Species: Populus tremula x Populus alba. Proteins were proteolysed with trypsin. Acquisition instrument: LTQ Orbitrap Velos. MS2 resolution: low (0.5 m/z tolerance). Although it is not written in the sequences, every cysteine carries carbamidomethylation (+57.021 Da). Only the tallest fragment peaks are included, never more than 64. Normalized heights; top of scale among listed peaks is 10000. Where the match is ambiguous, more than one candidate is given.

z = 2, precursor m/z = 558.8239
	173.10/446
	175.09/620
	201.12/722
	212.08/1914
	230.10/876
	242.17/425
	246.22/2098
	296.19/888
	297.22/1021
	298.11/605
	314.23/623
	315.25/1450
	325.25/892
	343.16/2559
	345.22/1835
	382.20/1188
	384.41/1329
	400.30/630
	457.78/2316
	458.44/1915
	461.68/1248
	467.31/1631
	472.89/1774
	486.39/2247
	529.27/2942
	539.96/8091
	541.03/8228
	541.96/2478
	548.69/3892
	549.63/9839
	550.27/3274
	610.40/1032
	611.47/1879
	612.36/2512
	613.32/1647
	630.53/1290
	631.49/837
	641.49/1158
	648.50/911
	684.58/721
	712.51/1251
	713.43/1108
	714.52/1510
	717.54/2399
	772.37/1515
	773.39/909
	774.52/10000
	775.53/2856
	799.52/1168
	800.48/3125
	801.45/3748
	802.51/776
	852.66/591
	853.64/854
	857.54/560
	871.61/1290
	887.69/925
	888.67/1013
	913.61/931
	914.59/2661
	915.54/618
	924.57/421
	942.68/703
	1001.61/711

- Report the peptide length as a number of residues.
  It has 12 residues.

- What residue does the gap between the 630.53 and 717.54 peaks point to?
  Observed difference: 87.01. Matching residue: serine (S). Residue mass: 87.03.

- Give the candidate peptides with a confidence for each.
  GTALGSTALVAR
Assignment confidence: 99%

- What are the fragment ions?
    175.09 y1
  212.08 b3-H2O
  230.10 b3
  246.22 y2
  315.25 a4
  325.25 b4-H2O
  343.16 b4
  345.22 y3
  382.20 b5-H2O
  400.30 b5
  458.44 y4
  529.27 y5
  549.63 precursor-H2O++
  630.53 y6
  641.49 b8-H2O
  717.54 y7
  772.37 b9
  773.39 b9 isotope
  774.52 y8
  775.53 y8 isotope
  853.64 b10-H2O
  871.61 b10
  887.69 y9
  924.57 b11-H2O
  942.68 b11

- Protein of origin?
  Uncharacterized protein (POPTR_006G197600v4, A0ACC0SVI8, Populus trichocarpa), residues 110 to 121 (other genes whose proteins hold it: 3).

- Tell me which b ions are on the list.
  b3, b4, b5, b9, b10 and b11.

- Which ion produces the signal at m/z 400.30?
  The ion b5 gives the peak at m/z 400.30; it corresponds to the first 5 residues (GTALG), charge 1+.